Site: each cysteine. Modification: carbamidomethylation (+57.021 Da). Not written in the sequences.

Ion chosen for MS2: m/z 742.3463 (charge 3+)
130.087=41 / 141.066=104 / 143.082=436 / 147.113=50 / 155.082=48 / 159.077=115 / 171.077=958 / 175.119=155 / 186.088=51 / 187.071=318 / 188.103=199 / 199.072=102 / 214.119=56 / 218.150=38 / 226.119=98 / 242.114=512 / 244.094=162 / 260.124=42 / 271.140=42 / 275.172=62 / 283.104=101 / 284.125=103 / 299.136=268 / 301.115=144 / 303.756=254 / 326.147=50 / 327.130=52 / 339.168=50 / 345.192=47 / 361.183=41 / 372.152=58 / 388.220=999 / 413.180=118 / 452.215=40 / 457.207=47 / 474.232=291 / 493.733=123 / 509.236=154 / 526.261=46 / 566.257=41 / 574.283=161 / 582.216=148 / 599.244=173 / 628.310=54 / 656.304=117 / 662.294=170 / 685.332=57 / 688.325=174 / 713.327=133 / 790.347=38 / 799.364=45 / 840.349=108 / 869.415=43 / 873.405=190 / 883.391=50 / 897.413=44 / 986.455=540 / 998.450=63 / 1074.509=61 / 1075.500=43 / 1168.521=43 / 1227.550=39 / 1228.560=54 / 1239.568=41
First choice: GEVGPP(ox)GP(ox)AGFP(ox)GAP(ox)GQNGEP(ox)GAK - very weak, 15% / GEVGP(ox)P(ox)GPAGFP(ox)GAP(ox)GQNGEP(ox)GAK - very weak, 15% / something unlisted - moderate, 70%
The fragments leave the site open.
Fragment matches (top candidate): 130.09 y1-NH3, 147.11 y1, 159.08 a2, 187.07 b2, 218.15 y2, 242.11 internal GP(ox)A, 275.17 y3, 283.10 internal NGE-H2O, 284.13 internal P(ox)GP(ox), 299.14 internal P(ox)GQ, 301.12 internal NGE, 388.22 y4, 413.18 internal P(ox)GQN, 452.22 internal PP(ox)GP(ox)A, 493.73 y10(2+), 509.24 internal PP(ox)GP(ox)AG, 574.28 y6, 599.24 internal P(ox)GQNGE, 688.33 y7, 799.36 y8-NH3, 873.41 y9, 986.46 y10, 998.45 b11, 1075.50 y23-H2O(2+), 1168.52 b13, 1227.55 y13, 1228.56 y13 13C, 1239.57 b14

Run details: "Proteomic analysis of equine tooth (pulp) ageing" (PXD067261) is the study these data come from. Sample source (organism): Equus caballus. The sample: material: dental pulp of cheek tooth; extract: guanidine hydrochloride extract. Cleavage enzyme: trypsin. The measurements were made on Q Exactive HF.